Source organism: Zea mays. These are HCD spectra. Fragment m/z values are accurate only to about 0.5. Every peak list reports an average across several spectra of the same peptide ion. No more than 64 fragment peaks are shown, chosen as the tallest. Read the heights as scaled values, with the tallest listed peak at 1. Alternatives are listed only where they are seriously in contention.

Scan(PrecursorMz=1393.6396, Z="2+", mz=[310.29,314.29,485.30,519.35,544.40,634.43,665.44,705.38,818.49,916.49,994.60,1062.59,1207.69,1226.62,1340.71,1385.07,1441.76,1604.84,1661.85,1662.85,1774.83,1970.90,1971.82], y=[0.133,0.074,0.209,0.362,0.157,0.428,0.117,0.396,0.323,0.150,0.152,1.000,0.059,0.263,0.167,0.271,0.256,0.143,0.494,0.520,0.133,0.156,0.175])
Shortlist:
* TTFYTSDPVIGYTDYPFLADADADK (90%)
PTMs: none
Molecular formula: C128H180N26O44
Share of listed intensity explained: 85%
Bond coverage: 11 of 24
Interpreted peaks: y(5) at 519.35 | y(6) +D at 634.43 | y(7) +A at 705.38 | y(8) +L at 818.49 | y(10) +PF at 1062.59 | y(12) +DY at 1340.71 | y(13) +T at 1441.76 | y(14) +Y at 1604.84 | y(15) +G at 1661.85 | y(16) +I at 1774.83 | y(18) +PV at 1970.90 | y(11)-H2O at 1207.69 | b(9)-H2O at 994.60 | a(4) at 485.30 | prec-H2O^2 at 1385.07 | y(15)+i at 1662.85 | y(18)+i at 1971.82